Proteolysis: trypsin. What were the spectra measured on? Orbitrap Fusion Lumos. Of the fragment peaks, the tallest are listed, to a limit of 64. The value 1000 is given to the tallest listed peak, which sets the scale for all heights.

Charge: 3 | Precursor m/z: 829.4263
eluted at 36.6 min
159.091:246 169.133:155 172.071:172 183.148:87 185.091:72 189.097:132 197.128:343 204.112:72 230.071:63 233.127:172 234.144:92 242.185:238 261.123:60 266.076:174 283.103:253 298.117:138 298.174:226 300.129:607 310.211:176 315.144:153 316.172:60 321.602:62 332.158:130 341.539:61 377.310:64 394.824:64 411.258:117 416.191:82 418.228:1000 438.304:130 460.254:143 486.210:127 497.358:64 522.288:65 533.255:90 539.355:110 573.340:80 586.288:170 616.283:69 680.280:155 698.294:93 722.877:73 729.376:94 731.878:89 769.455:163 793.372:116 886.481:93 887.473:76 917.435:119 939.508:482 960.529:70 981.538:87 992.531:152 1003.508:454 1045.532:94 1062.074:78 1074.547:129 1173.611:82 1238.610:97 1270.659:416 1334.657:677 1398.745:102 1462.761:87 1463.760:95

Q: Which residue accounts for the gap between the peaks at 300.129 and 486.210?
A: Between the peaks lies a gap of 186.081, matching tryptophan (W), for which the residue mass is 186.079.

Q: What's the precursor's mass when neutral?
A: Applying (m/z − 1.00728) × 3 yields 2485.257 Da.

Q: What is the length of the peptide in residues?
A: The peptide has 22 residues.

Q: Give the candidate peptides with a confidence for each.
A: NGQWQTPVIKPYAPILM(ox)DPSSK
How sure: 99%

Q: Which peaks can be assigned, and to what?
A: 418.228 is y4, 1334.657 is y12, 300.129 is b3, 939.508 is y9-CH4SO, 1003.508 is y9, 1270.659 is y12-CH4SO, 197.128 is int(PV), 283.103 is b3-NH3, 159.091 is imm W, 242.185 is int(IK), 298.174 is int(TPV), 310.211 is int(PVI), 233.127 is int(PY-CO), 172.071 is b2, 586.288 is int(PILM(ox)D), 169.133 is int(PV-CO), 315.144 is int(QW), 992.531 is y18-NH3++, 460.254 is int(KPYA), 438.304 is int(PVIK), 332.158 is int(PYA), 1074.547 is y10, 486.210 is b4, 411.258 is int(TPVI), 793.372 is y7, 1463.760 is y13 isotope, 729.376 is y7-CH4SO, 886.481 is y16++, 698.294 is b6-NH3, 234.144 is y2, 533.255 is y5, 731.878 is y13++, 1462.761 is y13, 1173.611 is y11-CH4SO, 416.191 is int(WQT), 722.877 is y13-H2O++, 185.091 is int(PS), 261.123 is int(PY)